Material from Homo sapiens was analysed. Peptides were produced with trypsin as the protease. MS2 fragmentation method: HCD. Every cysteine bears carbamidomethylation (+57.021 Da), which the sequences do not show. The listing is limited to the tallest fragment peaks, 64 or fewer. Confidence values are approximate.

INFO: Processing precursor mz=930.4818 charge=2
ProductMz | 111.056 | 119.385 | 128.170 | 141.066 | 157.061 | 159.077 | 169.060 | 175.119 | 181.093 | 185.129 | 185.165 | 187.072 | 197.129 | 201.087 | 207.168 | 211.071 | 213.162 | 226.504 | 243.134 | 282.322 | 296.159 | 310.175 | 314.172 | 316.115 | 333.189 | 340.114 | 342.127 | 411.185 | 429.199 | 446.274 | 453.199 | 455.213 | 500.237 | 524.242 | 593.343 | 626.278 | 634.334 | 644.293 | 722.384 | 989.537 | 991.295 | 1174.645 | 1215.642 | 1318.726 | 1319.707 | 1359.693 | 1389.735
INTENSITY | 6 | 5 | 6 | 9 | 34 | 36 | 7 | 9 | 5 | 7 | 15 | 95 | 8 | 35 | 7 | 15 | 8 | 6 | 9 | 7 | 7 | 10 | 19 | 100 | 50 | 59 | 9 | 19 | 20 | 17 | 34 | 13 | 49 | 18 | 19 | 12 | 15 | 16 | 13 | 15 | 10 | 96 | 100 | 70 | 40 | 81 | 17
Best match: (ac)-DAELAGSPELLEFLGTR
ID confidence: 0.90
Competing matches: none
Formula: C82H130N20O29
Theoretical neutral mass: 1858.9313 Da
Explained intensity: 32%
Bonds covered: 7 of 16
Taxon: Homo sapiens
Interpreted peaks:
m/z 175.119: y1+
m/z 201.087: a2+
m/z 211.071: b2-H2O+
m/z 296.159: AEL-H2O internal
m/z 314.172: AEL internal
m/z 333.189: y3+
m/z 340.114: b3-H2O+
m/z 446.274: y4+
m/z 453.199: b4-H2O+
m/z 524.242: b5-H2O+
m/z 593.343: y5+
m/z 722.384: y6+
m/z 1174.645: y10+
m/z 1389.735: y13+